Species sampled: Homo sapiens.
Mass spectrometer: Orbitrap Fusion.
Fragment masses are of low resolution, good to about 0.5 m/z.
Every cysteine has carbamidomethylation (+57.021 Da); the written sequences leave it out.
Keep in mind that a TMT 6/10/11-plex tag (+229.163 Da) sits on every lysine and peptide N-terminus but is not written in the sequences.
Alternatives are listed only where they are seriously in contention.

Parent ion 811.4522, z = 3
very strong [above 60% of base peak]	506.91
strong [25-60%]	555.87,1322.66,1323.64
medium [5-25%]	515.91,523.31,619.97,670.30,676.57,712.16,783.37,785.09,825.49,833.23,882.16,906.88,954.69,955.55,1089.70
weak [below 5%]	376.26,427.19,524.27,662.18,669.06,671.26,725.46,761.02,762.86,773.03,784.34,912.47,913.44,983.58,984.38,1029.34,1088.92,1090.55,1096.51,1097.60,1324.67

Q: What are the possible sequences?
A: AGS(ph)LKDPEIAELFFK (confidence 99%)

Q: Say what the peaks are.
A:
- y1, 376.26
- b3-H3PO4, 427.19
- b6-H3PO4++, 506.91
- y2, 523.31
- y2 isotope, 524.27
- b6++, 555.87
- b8-H3PO4++, 619.97
- b8++, 669.06
- y3, 670.30
- y3 isotope, 671.26
- b9-H3PO4++, 676.57
- b10-H3PO4++, 712.16
- b9++, 725.46
- b10++, 761.02
- y4, 783.37
- y4 isotope, 784.34
- b11++, 825.49
- b12-H3PO4++, 833.23
- b12++, 882.16
- y5, 912.47
- y5 isotope, 913.44
- y12++, 954.69
- y6, 983.58
- y6 isotope, 984.38
- y7, 1096.51
- y9, 1322.66